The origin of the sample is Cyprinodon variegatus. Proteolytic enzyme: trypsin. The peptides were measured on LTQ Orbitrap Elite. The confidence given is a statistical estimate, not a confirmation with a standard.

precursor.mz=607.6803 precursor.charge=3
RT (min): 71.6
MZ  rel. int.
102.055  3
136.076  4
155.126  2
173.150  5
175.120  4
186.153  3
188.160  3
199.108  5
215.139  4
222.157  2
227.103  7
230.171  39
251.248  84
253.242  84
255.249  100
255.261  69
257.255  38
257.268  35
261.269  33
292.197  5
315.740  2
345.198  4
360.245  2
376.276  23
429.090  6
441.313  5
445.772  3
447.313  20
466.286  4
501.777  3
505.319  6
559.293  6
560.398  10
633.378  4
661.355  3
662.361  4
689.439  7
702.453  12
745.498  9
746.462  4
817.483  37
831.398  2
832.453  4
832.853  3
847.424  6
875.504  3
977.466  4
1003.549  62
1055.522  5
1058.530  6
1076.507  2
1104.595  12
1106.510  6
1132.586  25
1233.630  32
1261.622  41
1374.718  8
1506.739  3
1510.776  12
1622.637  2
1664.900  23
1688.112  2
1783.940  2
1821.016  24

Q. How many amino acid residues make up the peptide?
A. Residues: 10.

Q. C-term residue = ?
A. Residue: lysine (K).

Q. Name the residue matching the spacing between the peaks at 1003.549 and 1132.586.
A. Gap of 129.037 observed, consistent with residue mass 129.043 for glutamate (E).

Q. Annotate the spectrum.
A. 376.276 y1, 447.313 y2, 560.398 y3, 689.439 y4, 702.453 b2, 817.483 b3, 1003.549 b5, 1132.586 b6, 1261.622 b7, 1374.718 b8, 1104.595 a6, 1233.630 a7, 1821.016 prec, 102.055 imm E, 230.171 tag ion

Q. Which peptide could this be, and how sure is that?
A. (tmt)-K(tmt)DDADEEIAK(tmt), almost certain

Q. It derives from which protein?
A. Calnexin (A0A3Q2CM77), residues 104 to 113 (other genes whose proteins hold it: 2).